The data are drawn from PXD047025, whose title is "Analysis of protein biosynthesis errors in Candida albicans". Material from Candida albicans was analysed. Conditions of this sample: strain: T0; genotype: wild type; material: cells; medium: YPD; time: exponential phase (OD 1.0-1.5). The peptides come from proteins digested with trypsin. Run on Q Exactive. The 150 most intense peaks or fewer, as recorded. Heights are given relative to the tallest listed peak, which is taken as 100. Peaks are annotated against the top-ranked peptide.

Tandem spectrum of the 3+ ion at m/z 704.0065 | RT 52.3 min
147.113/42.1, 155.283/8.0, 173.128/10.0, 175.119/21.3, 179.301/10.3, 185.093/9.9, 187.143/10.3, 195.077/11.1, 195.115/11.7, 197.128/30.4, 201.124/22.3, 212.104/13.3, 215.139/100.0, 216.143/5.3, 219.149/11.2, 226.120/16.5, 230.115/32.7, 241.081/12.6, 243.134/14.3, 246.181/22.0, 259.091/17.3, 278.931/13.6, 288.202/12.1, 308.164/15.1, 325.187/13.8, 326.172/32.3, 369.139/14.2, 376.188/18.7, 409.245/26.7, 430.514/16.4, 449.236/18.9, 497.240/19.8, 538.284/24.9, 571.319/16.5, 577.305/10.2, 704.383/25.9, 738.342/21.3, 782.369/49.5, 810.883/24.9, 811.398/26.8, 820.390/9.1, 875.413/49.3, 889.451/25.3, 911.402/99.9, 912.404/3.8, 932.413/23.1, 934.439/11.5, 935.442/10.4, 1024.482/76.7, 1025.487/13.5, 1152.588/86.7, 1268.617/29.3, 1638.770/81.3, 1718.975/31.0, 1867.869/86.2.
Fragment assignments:
ion	m/z
y1 +K	147.113
y2 +V	246.181
y3 +Y	409.245
y4 +E	538.284
y6 +ED	782.369
y7 +E	911.402
y8 +I	1024.482
y9 +K	1152.588
y13	1638.770
y15 +TQ	1867.869
y15++	934.439
b2 +EL	243.134
y13-H2O++	810.883
y14-NH3++	875.413
b3-H2O	326.172
a2	215.139
TQ-H2O internal	212.104
TQ internal	230.115
EE-H2O internal	241.081
EE internal	259.091
a2 isotope	216.143
y7 isotope	912.404
y8 isotope	1025.487
Best candidate: ELTQEELDKIEEDEYVK
Match confidence: firm
Modified residues: none
Calculated mass: 2109.0001 Da
Intensity explained: 63%
Source protein: Ecm1p (ECM1, A0A1D8PLZ5)
Protein's organism: Candida albicans